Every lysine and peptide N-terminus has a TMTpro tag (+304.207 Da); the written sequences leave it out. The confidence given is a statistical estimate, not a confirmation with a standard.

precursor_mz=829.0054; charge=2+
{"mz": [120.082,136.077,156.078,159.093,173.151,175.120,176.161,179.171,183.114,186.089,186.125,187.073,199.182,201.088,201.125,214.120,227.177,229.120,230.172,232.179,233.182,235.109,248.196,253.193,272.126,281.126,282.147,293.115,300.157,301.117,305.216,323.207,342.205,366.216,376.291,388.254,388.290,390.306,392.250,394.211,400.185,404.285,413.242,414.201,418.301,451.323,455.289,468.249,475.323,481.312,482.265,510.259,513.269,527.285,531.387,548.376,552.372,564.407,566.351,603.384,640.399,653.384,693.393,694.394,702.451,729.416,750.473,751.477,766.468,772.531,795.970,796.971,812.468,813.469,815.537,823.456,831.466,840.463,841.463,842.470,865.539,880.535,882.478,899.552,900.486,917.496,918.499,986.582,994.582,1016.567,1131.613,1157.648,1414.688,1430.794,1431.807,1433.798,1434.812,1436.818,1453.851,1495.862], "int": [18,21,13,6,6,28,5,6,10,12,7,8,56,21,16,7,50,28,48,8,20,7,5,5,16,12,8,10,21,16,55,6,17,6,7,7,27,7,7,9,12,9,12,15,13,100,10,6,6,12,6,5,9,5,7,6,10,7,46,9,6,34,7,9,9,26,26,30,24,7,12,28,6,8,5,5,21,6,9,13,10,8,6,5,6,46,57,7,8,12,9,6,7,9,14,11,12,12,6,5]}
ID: VAQVLYNNK
Assignment confidence: 90%
Mods: only the fixed ones | Elemental formula: C63[13C]14H127N15[15N]4O20 | Monoisotopic mass: 1655.9856 Da | Precursor mass error: +6.4 ppm | Explained intensity: 16% | Bond coverage: 6 of 8 | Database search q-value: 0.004 | Protein match: ATP-binding cassette sub-family A member 2 (Abca2, P41234) | Organism: Mus musculus | Measured neutral mass: 1655.996 Da | Stretches of unproven order: Y6-N8
Assigned peaks: 136.077 (Imm-Y) | 305.216 (intact tag) | 376.291 (a1) | 404.285 (b1) | 451.323 (y1) | 475.323 (b2) | 603.384 (b3) | 702.451 (b4) | 815.537 (b5) | 842.470 (y4)

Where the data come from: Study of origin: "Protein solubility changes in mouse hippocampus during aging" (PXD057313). organism=Mus musculus. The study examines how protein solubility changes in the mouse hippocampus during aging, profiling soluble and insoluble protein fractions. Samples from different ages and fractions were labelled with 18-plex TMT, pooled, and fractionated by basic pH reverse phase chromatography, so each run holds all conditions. Experimental condition: run type: fraction series; material: hippocampus; fraction: 20. Peptides were produced with trypsin as the protease. Spectra were acquired by HCD fragmentation; the instrument was Orbitrap Exploris 480.